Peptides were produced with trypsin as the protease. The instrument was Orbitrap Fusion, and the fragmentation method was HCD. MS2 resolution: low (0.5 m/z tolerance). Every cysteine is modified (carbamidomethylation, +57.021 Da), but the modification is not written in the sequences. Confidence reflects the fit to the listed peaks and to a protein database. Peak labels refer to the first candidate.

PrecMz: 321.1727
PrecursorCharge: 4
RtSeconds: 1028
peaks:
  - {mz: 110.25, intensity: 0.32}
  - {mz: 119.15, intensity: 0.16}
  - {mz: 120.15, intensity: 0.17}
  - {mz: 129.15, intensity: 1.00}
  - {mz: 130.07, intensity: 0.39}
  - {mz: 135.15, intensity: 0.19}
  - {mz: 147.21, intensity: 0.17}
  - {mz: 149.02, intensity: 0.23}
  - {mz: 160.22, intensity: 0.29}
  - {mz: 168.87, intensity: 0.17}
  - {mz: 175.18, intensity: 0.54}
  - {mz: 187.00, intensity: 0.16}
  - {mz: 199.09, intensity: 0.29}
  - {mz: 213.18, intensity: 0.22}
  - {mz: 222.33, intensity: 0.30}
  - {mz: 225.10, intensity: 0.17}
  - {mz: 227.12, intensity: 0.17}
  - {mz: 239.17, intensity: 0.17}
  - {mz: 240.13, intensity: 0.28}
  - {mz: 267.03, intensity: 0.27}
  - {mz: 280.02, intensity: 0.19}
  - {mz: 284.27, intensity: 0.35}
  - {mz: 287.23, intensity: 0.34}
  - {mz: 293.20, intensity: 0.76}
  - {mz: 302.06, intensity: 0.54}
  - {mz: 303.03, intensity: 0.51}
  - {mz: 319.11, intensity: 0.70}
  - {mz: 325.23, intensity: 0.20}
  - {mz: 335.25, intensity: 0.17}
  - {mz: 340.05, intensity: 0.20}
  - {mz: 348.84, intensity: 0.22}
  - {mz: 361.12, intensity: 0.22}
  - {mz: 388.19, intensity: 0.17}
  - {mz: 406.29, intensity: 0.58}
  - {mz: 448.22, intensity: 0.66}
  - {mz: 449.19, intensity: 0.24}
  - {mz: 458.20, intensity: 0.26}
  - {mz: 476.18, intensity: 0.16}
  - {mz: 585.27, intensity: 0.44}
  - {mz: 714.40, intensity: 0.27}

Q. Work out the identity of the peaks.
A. y_4^2 at 293.20 | y_3 at 448.22 | y_6^2 at 406.29 | y_1 at 175.18 | y_4 at 585.27 | Imm-H at 110.25 | y_5 at 714.40 | y_3 M+1 at 449.19 | y_2 at 361.12 | y_5^3 at 239.17

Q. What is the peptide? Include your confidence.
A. TQKLPEHSWR (secure, 99%)

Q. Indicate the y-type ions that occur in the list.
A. y1, y2, y3, y4, y5 and y6.

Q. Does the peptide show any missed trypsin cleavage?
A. The missed-cleavage count is 1, with no cut after K3.